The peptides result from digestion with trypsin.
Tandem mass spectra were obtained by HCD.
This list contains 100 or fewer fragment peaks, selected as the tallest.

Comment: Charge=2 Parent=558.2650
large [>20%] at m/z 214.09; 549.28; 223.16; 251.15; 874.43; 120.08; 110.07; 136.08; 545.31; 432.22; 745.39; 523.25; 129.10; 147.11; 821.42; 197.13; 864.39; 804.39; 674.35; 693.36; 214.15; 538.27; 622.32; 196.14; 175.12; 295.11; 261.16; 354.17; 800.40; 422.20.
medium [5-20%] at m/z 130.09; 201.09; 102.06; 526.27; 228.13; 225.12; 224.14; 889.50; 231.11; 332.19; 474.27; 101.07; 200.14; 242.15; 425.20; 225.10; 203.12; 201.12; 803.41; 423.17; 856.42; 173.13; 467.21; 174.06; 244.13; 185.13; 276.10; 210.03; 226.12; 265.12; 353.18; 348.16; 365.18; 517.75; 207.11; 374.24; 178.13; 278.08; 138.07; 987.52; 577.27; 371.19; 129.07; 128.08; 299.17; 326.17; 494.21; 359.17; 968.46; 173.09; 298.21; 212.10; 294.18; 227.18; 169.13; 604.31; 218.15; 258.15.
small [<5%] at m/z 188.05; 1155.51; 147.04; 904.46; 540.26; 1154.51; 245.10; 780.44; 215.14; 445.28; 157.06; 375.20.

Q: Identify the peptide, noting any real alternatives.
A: FM[Oxidation]QAVTGW[Dioxidation]K 90%

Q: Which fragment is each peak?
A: 120.08: imm F | 523.25: y4 | 129.10: y1-18 | 147.11: y1 | 821.42: y7 | 804.39: y7-17 | 693.36: y6 | 622.32: y5 | 295.11: b2 | 422.20: y3 | 130.09: y1-17 | 526.27: precursor-64(2+) | 231.11: b2-64 | 101.07: imm Q | 803.41: y7-18 | 423.17: b3 | 348.16: y2-17 | 365.18: y2 | 299.17: internal QAV | 494.21: b4 | 359.17: b3-64 | 968.46: y8 | 604.31: y5-18 | 258.15: internal VTG